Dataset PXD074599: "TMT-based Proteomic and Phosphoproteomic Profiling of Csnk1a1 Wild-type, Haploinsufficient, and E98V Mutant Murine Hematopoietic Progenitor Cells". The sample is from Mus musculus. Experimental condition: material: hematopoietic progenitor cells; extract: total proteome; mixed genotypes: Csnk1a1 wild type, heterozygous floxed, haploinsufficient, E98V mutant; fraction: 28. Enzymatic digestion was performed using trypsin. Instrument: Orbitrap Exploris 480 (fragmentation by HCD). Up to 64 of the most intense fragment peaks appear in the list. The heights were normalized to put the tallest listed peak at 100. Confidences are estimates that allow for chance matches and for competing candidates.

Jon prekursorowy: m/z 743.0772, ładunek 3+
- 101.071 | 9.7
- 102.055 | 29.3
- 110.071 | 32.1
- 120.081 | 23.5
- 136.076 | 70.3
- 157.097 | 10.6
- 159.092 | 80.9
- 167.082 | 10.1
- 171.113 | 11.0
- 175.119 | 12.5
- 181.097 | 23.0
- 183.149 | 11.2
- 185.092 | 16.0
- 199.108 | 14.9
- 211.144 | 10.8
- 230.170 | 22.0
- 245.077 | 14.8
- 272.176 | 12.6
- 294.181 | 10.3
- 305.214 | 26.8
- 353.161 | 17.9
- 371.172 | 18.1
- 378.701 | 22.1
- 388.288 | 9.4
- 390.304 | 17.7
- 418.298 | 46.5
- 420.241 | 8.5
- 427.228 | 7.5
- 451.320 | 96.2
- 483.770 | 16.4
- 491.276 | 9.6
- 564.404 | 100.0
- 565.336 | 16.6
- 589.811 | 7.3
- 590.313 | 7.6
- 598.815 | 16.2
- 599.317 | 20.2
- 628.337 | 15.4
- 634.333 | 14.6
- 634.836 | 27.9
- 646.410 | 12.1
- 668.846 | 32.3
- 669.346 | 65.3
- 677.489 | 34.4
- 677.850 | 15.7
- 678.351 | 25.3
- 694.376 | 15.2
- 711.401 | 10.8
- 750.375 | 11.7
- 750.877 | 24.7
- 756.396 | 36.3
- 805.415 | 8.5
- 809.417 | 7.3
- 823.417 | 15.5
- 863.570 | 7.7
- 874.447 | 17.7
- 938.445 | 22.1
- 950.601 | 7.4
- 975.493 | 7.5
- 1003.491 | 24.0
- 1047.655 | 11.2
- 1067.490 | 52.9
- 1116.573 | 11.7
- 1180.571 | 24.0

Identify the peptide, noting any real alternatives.
#1 (+304.21)-LM(+15.99)EEDELPSWIIK(+304.21) (0.99)

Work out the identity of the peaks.
- 564.404: y2
- 451.320: y1
- 159.092: Imm-W
- 1067.490: b6
- 418.298: b1
- 677.489: y3
- 102.055: Imm-E
- 305.214: whole tag
- 1003.491: b6-CH4SO
- 1180.571: b7
- 938.445: b5
- 371.172: PSW internal
- 353.161: PSW-H2O internal
- 390.304: a1
- 874.447: b5-CH4SO
- 565.336: b2
- 823.417: b4
- 694.376: b3
- 1116.573: b7-CH4SO
- 1047.655: y6
- 805.415: b4-H2O
- 863.570: y4
- 950.601: y5

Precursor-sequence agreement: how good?
Calculated m/z 743.0774 implies an error of -0.2 ppm.

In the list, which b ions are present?
b1, b2, b3, b4, b5, b6 and b7.

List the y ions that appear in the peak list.
y1, y2, y3, y4, y5 and y6.